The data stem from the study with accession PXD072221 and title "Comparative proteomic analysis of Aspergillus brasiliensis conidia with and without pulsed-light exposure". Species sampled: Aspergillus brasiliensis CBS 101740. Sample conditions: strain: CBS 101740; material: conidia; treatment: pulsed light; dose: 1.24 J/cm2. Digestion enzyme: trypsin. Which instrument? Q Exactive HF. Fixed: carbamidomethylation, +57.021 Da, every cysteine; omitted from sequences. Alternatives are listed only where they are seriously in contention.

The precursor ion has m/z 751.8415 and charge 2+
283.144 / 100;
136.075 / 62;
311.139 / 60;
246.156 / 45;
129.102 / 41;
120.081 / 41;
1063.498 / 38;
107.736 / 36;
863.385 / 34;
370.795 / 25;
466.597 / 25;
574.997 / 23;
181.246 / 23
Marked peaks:
m/z 283.144: a2
m/z 136.075: Y immonium
m/z 311.139: b2
m/z 246.156: y2
m/z 120.081: F immonium
m/z 1063.498: y10
m/z 863.385: y8
Proposed peptide: YFESIEQSGTDAR
Certainty: fairly high
Runners-up: none
Molecular formula: C64H95N17O25
Share of listed intensity explained: 69%
Backbone bonds with an ion: 4 of 12
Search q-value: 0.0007
From protein: Glucosamine-6-phosphate isomerase (ASPBRDRAFT_567393, A0A1L9UIN7)
Measured neutral mass: 1501.668 Da
Stretches of unproven order: Y1-F2, S4-I5, E6-D11, A12-R13